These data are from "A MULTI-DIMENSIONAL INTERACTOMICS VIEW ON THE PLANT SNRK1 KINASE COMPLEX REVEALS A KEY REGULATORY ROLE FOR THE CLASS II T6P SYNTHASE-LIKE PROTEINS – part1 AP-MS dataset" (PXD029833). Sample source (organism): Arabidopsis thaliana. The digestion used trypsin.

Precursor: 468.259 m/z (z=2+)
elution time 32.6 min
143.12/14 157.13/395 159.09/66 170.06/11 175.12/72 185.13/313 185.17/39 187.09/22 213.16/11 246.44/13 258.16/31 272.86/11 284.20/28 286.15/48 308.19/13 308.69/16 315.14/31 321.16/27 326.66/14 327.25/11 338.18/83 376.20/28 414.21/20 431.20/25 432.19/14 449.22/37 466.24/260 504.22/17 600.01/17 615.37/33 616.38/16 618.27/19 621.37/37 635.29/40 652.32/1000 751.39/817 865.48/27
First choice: ALVWQYR, 0.99
Modified residues: none
Explained intensity: 91%
Backbone bonds with an ion: 5 of 6
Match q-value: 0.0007
From protein: Probable alpha,alpha-trehalose-phosphate synthase [UDP-forming] 7 (TPS7, Q9LMI0)
Residues: 701-707
Protein's organism: Arabidopsis thaliana
Residues whose order the peaks leave open: A1-L2
Assigned peaks: 652.32 [y(4)] | 751.39 [y(5)] | 157.13 [a(2)] | 185.13 [b(2)] | 466.24 [y(3)] | 338.18 [y(2)] | 175.12 [y(1)] | 159.09 [imm(W)] | 286.15 [int. VW] | 635.29 [y(4)-17] | 185.17 [int. LV-28] | 449.22 [y(3)-17] | 315.14 [int. WQ] | 258.16 [int. VW-28] | 284.20 [b(3)] | 376.20 [y(5)(2+)] | 321.16 [y(2)-17] | 414.21 [int. VWQ] | 326.66 [y(4)(2+)] | 213.16 [int. LV]